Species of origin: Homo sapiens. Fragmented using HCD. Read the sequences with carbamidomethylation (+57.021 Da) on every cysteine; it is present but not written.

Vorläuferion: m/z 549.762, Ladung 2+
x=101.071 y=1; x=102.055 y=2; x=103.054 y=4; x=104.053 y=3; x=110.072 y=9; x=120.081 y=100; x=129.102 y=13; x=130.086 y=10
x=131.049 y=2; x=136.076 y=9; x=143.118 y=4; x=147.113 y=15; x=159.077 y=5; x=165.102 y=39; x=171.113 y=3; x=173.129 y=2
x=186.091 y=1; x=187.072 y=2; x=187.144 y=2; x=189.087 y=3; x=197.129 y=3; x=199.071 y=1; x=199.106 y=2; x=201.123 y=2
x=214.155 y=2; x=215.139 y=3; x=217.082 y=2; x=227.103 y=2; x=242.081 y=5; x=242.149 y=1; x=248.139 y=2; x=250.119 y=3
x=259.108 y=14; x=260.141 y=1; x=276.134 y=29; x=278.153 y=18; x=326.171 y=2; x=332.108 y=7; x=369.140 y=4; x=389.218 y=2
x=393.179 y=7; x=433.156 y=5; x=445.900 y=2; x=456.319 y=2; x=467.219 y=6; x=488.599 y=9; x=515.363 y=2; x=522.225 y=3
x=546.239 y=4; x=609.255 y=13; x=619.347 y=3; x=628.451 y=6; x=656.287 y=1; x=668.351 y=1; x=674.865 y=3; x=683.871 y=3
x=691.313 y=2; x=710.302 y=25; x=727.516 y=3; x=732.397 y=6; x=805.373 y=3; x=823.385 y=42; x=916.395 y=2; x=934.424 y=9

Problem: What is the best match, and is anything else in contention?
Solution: {"FQLTSEDMK": "99%"}

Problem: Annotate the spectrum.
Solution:
imm. Q	101.071
imm. E	102.055
imm. M	104.053
imm. F	120.081
y1-H2O	129.102
y1-NH3	130.086
y1	147.113
int LT-CO	187.144
int TS	189.087
int LT-H2O	197.129
int SE-H2O	199.071
int QL-CO	214.155
int LT	215.139
int SE	217.082
int QL	242.149
a2	248.139
b2-NH3	259.108
y2-H2O	260.141
b2	276.134
y2	278.153
int SED	332.108
b3	389.218
y3	393.179
int TSED	433.156
y8-H2O++	467.219
y4	522.225
y5	609.255
y6	710.302
y7-H2O	805.373
y7	823.385
y8-NH3	934.424